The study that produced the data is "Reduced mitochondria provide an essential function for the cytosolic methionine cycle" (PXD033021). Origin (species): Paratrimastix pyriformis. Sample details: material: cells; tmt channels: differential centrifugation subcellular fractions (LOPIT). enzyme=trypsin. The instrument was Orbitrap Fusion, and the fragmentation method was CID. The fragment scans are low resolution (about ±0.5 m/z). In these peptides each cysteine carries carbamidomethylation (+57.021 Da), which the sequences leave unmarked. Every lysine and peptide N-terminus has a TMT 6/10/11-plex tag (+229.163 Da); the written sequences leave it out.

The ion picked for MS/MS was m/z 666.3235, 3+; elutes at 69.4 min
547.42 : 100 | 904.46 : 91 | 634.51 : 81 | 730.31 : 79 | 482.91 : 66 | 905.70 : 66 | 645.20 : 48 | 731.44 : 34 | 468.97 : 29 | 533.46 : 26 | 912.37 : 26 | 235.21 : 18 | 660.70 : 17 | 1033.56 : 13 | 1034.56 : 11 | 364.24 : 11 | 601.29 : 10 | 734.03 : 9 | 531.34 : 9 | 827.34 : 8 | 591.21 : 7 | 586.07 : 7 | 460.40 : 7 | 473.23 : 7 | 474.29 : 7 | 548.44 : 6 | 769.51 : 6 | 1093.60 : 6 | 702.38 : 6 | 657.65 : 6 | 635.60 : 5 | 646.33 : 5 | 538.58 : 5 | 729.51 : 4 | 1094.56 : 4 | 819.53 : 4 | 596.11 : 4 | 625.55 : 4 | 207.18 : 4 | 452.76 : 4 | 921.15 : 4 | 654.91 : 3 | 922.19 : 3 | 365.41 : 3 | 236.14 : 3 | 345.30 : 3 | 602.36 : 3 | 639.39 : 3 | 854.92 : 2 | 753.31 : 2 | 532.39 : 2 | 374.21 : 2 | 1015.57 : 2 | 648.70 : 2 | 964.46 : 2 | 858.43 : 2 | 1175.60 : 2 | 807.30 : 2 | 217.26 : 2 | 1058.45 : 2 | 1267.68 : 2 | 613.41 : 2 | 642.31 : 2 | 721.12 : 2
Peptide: DGAQEPHEPFEAVADR (99%)
Elemental formula: C83[13C]4H130N23[15N]O30 | Theoretical neutral mass: 1995.9489 Da | Precursor error: -0.1 ppm | Source protein: E3 ubiquitin-protein ligase (PAPYR_5673, A0ABQ8UGX6) | Residues: 5009-5024 | Residues the ladder does not order: G2-A3, F10-E11, V13-D15
Marked peaks: 547.42 -> b8^2; 904.46 -> y8; 634.51 -> y11^2; 730.31 -> b5; 482.91 -> b7^2; 731.44 -> b5 13C; 912.37 -> b15^2; 1033.56 -> y9; 601.29 -> b4; 734.03 -> b11^2; 531.34 -> y5; 827.34 -> b6; 586.07 -> y10^2; 460.40 -> y4; 473.23 -> b3; 769.51 -> b12^2; 1093.60 -> b8; 702.38 -> a5; 1094.56 -> b8 13C; 596.11 -> b9^2; 452.76 -> y8^2; 345.30 -> b1; 602.36 -> b4 13C; 532.39 -> y5 13C; 374.21 -> a2; 1015.57 -> y9-H2O; 964.46 -> b7; 1267.68 -> y11